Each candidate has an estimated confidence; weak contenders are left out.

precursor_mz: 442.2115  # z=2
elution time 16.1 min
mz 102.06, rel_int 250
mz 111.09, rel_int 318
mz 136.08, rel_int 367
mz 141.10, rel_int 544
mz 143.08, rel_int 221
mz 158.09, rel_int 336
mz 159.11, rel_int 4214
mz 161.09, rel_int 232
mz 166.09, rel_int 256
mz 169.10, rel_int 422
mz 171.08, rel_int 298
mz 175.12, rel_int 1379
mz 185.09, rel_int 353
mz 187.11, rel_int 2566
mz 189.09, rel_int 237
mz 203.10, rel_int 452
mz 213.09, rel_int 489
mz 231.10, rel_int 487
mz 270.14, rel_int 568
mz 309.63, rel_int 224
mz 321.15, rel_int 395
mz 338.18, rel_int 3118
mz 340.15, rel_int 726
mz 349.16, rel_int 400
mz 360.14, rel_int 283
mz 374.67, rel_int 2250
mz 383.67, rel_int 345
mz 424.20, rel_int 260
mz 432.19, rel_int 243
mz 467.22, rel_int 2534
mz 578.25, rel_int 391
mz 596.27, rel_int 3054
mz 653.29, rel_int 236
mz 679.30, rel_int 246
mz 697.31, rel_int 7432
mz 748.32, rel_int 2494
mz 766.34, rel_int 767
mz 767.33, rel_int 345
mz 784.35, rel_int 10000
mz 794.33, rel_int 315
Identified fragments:
m/z 175.12: y1 +R
m/z 338.18: y2 +Y
m/z 467.22: y3 +E
m/z 596.27: y4 +E
m/z 697.31: y5 +T
m/z 349.16: y5++
m/z 784.35: y6 +S
m/z 187.11: b2 +VS
m/z 158.09: y1-NH3
m/z 321.15: y2-NH3
m/z 578.25: y4-H2O
m/z 679.30: y5-H2O
m/z 340.15: y5-H2O++
m/z 766.34: y6-H2O
m/z 767.33: y6-NH3
m/z 383.67: y6-H2O++
m/z 169.10: b2-H2O
m/z 270.14: b3-H2O
m/z 159.11: a2
m/z 161.09: internal-ST-CO
m/z 171.08: internal-ST-H2O
m/z 189.09: internal-ST
m/z 203.10: internal-TE-CO
m/z 213.09: internal-TE-H2O
m/z 231.10: internal-TE
m/z 360.14: internal-TEE
m/z 102.06: imm E
m/z 136.08: imm Y
Candidates, best first:
1) VSTEEYR - 99%
Chemical formula: C37H58N10O15
Theoretical neutral mass: 882.4083 Da
Precursor error: +0.2 ppm
Matched intensity: 85%
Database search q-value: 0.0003
Protein: phosphoenolpyruvate carboxylase (AXG93_2442s1010, A0A176VE82)
Position in protein: 987-993
Stretches of unproven order: none

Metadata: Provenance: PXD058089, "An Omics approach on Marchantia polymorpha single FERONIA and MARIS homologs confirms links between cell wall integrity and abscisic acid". The sample is from Marchantia polymorpha. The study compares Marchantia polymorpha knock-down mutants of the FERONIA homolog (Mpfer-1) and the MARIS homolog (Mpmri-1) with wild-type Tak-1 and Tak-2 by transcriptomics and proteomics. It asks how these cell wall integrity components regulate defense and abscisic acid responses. Conditions of this sample: run type: fraction series; material: thallus with rhizoids; pooled conditions: Tak-1, Tak-2, Mpfer-1, Mpmri-1; extract: strong cation exchange fractionation; fraction: SCX fraction 5. The enzyme used for digestion was trypsin. Acquired on Q Exactive Plus with HCD.